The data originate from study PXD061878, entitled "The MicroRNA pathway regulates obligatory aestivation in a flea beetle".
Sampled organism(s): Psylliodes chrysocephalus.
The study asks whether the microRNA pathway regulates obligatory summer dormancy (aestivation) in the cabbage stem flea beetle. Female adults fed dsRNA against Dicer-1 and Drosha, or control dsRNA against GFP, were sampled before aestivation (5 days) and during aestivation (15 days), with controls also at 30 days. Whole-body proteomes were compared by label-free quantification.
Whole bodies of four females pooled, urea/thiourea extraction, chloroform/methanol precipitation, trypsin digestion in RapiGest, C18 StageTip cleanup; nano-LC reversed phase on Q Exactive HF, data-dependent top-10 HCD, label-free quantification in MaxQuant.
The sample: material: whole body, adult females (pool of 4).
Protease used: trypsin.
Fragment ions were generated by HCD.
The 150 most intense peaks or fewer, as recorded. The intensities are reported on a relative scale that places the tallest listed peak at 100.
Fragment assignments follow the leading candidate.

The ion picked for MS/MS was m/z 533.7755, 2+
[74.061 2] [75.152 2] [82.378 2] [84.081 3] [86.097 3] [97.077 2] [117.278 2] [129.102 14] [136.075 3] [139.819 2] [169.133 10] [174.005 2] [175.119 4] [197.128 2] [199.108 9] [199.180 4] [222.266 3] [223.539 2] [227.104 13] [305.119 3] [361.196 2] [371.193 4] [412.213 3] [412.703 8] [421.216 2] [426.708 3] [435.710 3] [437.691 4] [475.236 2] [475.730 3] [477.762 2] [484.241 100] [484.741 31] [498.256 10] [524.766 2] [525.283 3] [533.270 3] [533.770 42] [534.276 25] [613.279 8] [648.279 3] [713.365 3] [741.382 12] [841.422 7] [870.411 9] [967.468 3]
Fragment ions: 84.08 = K-NH3 immonium; 169.13 = a2; 175.12 = y1; 197.13 = b2; 199.11 = PE-CO internal; 227.10 = PE internal; 361.20 = y2; 371.19 = y5++; 426.71 = y6-H2O++; 435.71 = y6++; 475.24 = y7-H2O++; 475.73 = y7-NH3++; 484.24 = y7++; 484.74 = y7++ isotope; 498.26 = y3; 524.77 = precursor-H2O++; 533.77 = precursor++; 534.28 = precursor++ isotope; 613.28 = y4; 741.38 = y5; 870.41 = y6; 967.47 = y7
Top candidate: VPEKDHWR
Certainty: 99%
PTMs: none; Mass error: +0.8 ppm; Cleavages seen: 7 of 7; Source protein: Succinate dehydrogenase [ubiquinone] flavoprotein subunit, mitochondrial (PSYICH_LOCUS6849, A0A9P0CTY8); Precursor neutral mass: 1065.536 Da